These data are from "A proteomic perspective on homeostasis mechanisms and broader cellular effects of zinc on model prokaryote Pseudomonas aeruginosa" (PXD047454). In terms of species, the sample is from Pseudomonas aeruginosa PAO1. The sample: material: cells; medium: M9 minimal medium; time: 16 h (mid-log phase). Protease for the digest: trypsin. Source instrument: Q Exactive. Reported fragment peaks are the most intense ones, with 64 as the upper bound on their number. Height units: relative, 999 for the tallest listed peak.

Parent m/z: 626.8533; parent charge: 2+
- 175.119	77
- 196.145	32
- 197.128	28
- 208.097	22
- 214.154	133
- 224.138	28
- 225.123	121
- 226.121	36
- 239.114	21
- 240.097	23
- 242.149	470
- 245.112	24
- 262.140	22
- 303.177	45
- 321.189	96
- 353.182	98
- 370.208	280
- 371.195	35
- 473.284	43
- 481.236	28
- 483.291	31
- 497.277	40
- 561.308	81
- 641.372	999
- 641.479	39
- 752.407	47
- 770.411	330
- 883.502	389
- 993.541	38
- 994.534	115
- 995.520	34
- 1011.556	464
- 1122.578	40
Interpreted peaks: y1 175.119, a2 214.154, b2-18 224.138, b2-17 225.123, b2 242.149, y3 303.177, y7^2 321.189, b3-17 353.182, b3 370.208, int. QLE 371.195, y5 473.284, b4 483.291, y10-18^2 497.277, y11-18^2 561.308, y7 641.372, y8-18 752.407, y8 770.411, y9 883.502, y10-18 993.541, y10-17 994.534, y10 1011.556, y11-17 1122.578
Best match: IQQLEPAGIGAR
Estimated confidence: 0.99
Modifications: none
Elemental formula: C54H93N17O17
Calculated monoisotopic mass: 1251.6935 Da
Explained intensity: 93%
Bonds covered: 7 of 11
Source protein: RNA polymerase sigma-54 factor (rpoN, P49988)
Neutral mass: 1251.692 Da